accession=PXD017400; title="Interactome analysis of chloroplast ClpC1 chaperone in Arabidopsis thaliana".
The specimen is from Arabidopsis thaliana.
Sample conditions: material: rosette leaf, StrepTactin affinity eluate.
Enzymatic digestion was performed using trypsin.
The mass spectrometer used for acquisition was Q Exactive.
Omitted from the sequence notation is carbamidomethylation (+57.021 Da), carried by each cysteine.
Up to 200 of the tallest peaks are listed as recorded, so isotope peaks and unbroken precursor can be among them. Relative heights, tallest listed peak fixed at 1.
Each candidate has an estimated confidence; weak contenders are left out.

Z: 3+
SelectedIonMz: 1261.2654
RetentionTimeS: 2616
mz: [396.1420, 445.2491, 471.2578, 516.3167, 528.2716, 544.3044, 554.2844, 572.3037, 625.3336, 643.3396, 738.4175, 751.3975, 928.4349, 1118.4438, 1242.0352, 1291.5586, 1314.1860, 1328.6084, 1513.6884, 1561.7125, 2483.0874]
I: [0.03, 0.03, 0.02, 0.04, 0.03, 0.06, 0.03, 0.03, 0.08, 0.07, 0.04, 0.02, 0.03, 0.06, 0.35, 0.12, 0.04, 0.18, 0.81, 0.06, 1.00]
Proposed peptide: AITGGATALPLSFVPIDDGFEEDHPSTDTSPDYFAK (good, 90%)
Mods: none
Calculated mass: 3780.7683 Da
Bond coverage: 9 of 35
Neutral mass: 3780.774 Da
Order not shown by the fragments: A1-A6, P10-F13, P15-H24, P25-D28, T29-D32, Y33-K36
Peak assignments: 471.2578 b6+, 528.2716 y4+, 554.2844 b7-H2O+, 572.3037 b7+, 625.3336 b8-H2O+, 643.3396 b8+, 738.4175 b9-H2O+, 928.4349 y8+, 1242.0352 y22++, 1291.5586 y23++, 1328.6084 y12+, 1513.6884 y27++, 1561.7125 y28-NH3++, 2483.0874 y22+